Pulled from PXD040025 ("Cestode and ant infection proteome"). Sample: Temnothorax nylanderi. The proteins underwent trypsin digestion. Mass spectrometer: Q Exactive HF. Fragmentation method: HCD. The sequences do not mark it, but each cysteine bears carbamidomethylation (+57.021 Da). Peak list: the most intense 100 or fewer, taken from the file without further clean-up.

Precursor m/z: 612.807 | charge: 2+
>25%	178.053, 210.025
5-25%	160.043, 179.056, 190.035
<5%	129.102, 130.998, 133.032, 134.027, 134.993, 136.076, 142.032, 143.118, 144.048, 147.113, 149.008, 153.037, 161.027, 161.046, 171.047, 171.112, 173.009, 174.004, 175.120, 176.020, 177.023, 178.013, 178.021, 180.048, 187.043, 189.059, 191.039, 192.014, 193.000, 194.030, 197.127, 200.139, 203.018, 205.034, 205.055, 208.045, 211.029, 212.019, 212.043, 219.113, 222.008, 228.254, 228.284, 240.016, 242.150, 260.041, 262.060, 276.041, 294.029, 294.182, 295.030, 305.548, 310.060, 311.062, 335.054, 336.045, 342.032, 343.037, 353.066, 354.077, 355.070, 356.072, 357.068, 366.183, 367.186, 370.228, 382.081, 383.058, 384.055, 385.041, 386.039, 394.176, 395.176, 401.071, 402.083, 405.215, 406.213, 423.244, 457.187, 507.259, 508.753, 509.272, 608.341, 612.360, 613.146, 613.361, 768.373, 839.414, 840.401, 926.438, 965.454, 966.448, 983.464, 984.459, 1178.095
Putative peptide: GALGSACVSQFK
Probability correct: 90%
Not ruled out: nothing close
PTMs: only the fixed ones; Formula: C52H85N15O17S; Precursor neutral mass: 1223.599 Da
Fragment ions: y9 at 983.464, y1-H2O at 129.102, y4 at 509.272, y8 at 926.438, y6 at 768.373, y9 isotope at 984.459, y1 at 147.113, y7 at 839.414, y5 at 608.341, y2 at 294.182, b3 at 242.150, y3-NH3 at 405.215, y9-H2O at 965.454